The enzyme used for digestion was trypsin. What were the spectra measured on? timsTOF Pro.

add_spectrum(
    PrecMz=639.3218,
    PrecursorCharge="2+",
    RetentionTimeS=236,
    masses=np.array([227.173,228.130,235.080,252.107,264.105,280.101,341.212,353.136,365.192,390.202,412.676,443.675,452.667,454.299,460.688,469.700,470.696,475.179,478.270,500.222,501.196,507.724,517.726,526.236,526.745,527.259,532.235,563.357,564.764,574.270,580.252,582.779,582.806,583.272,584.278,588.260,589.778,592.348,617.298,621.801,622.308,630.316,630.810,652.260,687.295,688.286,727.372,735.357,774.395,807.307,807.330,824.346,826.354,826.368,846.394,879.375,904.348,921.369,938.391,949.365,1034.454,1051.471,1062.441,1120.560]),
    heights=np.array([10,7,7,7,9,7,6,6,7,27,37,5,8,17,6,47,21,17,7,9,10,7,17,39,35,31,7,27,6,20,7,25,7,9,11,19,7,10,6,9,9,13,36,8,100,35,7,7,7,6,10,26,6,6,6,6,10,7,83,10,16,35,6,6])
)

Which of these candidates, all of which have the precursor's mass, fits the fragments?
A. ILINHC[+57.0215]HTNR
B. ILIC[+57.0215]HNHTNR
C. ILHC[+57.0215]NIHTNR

(A)

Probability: 99%
Annotation: b2 at 227.173, int. IN at 228.130, int. NH at 252.107, int. LIN at 341.212, y3 at 390.202, y6^2 at 412.676, b4 at 454.299, y7-H2O^2 at 460.688, y7^2 at 469.700, int. LINH at 478.270, y8-NH3^2 at 517.726, y8^2 at 526.236, y4 at 527.259, y9-NH3^2 at 574.270, y9^2 at 582.779, precursor-H2O^2 at 630.316, precursor-NH3^2 at 630.810, y5 at 687.295, y6-NH3 at 807.330, y6 at 824.346, y7-NH3 at 921.369, y7 at 938.391, y8-NH3 at 1034.454, y8 at 1051.471